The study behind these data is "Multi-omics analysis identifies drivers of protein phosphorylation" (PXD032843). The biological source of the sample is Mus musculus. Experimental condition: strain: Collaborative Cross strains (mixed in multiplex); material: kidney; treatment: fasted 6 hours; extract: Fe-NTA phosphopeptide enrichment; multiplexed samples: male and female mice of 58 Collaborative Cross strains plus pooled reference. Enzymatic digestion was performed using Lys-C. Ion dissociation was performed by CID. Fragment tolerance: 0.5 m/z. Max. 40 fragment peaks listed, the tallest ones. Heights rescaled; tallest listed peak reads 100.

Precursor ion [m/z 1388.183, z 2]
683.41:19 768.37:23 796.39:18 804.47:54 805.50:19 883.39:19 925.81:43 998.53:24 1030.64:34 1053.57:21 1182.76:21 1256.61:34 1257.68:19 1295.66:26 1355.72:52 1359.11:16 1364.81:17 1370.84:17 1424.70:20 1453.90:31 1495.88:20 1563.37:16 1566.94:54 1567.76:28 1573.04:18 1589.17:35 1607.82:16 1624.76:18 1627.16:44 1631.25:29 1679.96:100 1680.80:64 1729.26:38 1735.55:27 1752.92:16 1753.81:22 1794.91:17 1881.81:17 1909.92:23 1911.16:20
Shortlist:
  [TMTpro]-QLHIEGASLELS[Phospho]DDDTESK[TMTpro] (good)
  [TMTpro]-QLHIEGAS[Phospho]LELSDDDTESK[TMTpro] (speculative)
Localization is not certain.
PTMs: a TMTpro tag on the N-terminus, phosphorylation on S12 and a TMTpro tag on K19 | Formula: C102[13C]14H190N25[15N]4O46P | Theoretical neutral mass: 2774.3508 Da | Bond coverage: 7 of 18 | From protein: Myosin-10 (Myh10, Q61879) | Taxon: Mus musculus | Stretches of unproven order: Q1-H3, E5-A7, S8-L11, S12-D13, T16-K19
Fragment annotation, taking the likeliest candidate:
* 683.41 = b3
* 768.37 = y4
* 796.39 = b4
* 883.39 = y5
* 925.81 = b5 or y14++
* 998.53 = y6
* 1053.57 = b7
* 1182.76 = y8-H3PO4
* 1295.66 = y9-H3PO4
* 1364.81 = b10-H2O
* 1424.70 = y10-H3PO4
* 1495.88 = b11
* 1624.76 = y12-H3PO4
* 1679.96 = b13-H3PO4
* 1680.80 = b13-H3PO4 iso1
* 1752.92 = y14-H3PO4
* 1753.81 = y14-H3PO4 iso1
* 1794.91 = b14-H3PO4
* 1881.81 = y15-H3PO4
* 1909.92 = b15-H3PO4